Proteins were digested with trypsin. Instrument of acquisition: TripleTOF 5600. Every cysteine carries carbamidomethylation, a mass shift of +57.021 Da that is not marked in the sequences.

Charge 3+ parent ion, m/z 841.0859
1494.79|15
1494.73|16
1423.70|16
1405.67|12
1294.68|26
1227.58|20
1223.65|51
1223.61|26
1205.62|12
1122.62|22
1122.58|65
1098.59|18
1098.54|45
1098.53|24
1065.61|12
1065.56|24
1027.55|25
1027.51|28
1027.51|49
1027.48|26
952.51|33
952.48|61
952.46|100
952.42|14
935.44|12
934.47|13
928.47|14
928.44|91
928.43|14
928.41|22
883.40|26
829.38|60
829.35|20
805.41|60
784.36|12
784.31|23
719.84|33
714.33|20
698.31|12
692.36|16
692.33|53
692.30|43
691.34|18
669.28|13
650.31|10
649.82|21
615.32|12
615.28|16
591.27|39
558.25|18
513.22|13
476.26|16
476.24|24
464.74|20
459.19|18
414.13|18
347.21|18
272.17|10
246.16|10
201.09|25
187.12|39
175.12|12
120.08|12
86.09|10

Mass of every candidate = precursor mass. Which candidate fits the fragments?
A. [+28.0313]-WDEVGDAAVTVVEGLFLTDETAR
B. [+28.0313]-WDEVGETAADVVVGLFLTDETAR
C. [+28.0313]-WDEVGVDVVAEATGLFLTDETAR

C, sequence [+28.0313]-WDEVGVDVVAEATGLFLTDETAR.

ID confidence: good, 90%
Annotation: 928.44 b8 | 1122.58 y10 | 952.48 y8 | 829.38 b7 | 805.41 y7 | 692.33 y6 | 1223.65 y11 | 1027.51 b9 | 1098.54 b10 | 187.12 a1 | 591.27 y5 | 1294.68 y12 | 201.09 int(AE) | 476.24 y4 | 1065.56 y9 | 1227.58 b11 | 347.21 y3 | 459.19 b3 | 558.25 b4 | 1423.70 y13 | 1494.73 y14 | 615.28 b5 | 934.47 y8-H2O | 1405.67 y13-H2O | 120.08 imm(F) | 175.12 y1 | 935.44 y8-NH3 | 1205.62 y11-H2O | 86.09 imm(L/I) | 246.16 y2